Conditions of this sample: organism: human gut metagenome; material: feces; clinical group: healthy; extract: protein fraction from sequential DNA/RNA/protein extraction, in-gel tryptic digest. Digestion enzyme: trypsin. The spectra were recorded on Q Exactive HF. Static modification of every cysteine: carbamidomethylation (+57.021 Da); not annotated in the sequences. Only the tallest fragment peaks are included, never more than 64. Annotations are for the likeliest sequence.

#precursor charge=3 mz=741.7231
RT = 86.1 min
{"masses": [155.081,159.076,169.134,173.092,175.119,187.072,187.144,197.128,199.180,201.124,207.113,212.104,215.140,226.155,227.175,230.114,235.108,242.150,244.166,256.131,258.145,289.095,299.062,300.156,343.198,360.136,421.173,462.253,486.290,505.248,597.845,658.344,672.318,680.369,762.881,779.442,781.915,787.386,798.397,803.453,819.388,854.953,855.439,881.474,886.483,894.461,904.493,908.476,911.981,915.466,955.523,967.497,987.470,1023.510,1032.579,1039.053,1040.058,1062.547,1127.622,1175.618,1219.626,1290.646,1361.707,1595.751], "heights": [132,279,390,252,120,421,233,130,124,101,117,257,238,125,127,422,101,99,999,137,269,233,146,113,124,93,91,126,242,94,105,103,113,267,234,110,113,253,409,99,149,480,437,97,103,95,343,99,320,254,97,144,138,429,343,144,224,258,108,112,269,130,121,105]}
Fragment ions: 244.17: y(2) +PK, 486.29: y(4) +EL, 658.34: y(6) +GD, 787.39: y(7) +E, 915.47: y(8) +K, 1062.55: y(9) +F, 1175.62: y(10) +I, 1290.65: y(11) +D, 1361.71: y(12) +A, 762.88: y(13) 2+ +Y, 798.40: y(14) 2+ +A, 854.95: y(15) 2+ +L, 173.09: b(2) +AT, 226.16: y(2)-H2O, 155.08: b(2)-H2O, 256.13: b(3)-H2O, 300.16: int ADI, 343.20: int TQL, 421.17: int AYAD
Likeliest peptide: ATTQLLAYADIFKEGDELPK (0.99)
Elemental formula: C101H159N23O33 | Calculated monoisotopic mass: 2222.1471 Da | Precursor error: +0.2 ppm | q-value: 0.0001 | Measured neutral mass: 2222.147 Da